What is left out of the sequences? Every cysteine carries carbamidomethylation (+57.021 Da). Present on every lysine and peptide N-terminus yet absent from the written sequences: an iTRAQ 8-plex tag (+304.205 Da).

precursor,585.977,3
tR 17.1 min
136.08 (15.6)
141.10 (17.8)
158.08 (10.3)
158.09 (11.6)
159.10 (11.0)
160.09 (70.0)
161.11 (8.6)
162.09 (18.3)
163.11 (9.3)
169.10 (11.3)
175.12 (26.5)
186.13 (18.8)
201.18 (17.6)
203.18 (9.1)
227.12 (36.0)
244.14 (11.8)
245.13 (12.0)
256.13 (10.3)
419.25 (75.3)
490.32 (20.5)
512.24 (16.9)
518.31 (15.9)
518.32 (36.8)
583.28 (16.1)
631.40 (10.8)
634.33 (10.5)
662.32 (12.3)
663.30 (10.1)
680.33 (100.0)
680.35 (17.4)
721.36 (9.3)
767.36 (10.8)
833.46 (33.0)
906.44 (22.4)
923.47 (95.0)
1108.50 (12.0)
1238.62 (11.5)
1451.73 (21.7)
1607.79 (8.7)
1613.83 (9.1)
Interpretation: NVLSDSRPASYSR
Confidence in the match: 0.99
Molecular formula: C67[13C]7H122N23[15N]O25
Calculated mass: 1754.9218 Da
Bond coverage: 8 of 12
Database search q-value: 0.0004
Protein: Coronin-1B (Coro1b, Q9WUM3)
Position in protein: 410-422
Measured neutral mass: 1754.909 Da
Peak annotations: 175.12 -> y1 | 512.24 -> y4 | 583.28 -> y5 | 680.33 -> y6 | 923.47 -> y8 | 1238.62 -> y11 | 419.25 -> b1 | 518.32 -> b2 | 631.40 -> b3 | 833.46 -> b5 | 158.09 -> y1-NH3 | 244.14 -> y2-H2O | 245.13 -> y2-NH3 | 662.32 -> y6-H2O | 663.30 -> y6-NH3 | 906.44 -> y8-NH3 | 1108.50 -> y10-NH3 | 490.32 -> a2 | 256.13 -> internal-PAS | 136.08 -> imm(Y)

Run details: Sample organism: Mus musculus. The protease used was trypsin. Analysis was carried out on TripleTOF 5600.